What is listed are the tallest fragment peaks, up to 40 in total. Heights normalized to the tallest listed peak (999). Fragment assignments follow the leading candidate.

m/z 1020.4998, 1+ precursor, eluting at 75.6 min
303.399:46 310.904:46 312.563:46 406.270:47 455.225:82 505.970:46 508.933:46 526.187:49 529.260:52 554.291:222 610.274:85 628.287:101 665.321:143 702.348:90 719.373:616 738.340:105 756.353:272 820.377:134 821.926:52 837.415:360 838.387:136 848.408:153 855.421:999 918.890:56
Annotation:
internal-PTQQ 455.23
internal-PTQQV 554.29
b6 628.29
y6-NH3 702.35
y6 719.37
b7-H2O 738.34
b7 756.35
b8-H2O 837.42
b8-NH3 838.39
y7 848.41
b8 855.42
Match: TAEPTQQVF (secure)
Modifications: none | Precursor mass error: +0.1 ppm | Bonds covered: 5 of 8 | Protein: Serine protease 57 (PRSS57, Q6UWY2) | Residues: 95-103 | Neutral mass: 1019.493 Da | Residues whose order the peaks leave open: T1-A2, P4-Q6

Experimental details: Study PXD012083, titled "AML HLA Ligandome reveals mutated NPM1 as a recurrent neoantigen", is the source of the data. The sample comes from Homo sapiens. Experimental condition: material: peripheral blood mononuclear cells; clinical group: acute myeloid leukemia; extract: HLA-bound peptides (immunoprecipitation). The peptides were analyzed without enzymatic digestion. Fragmentation by CID.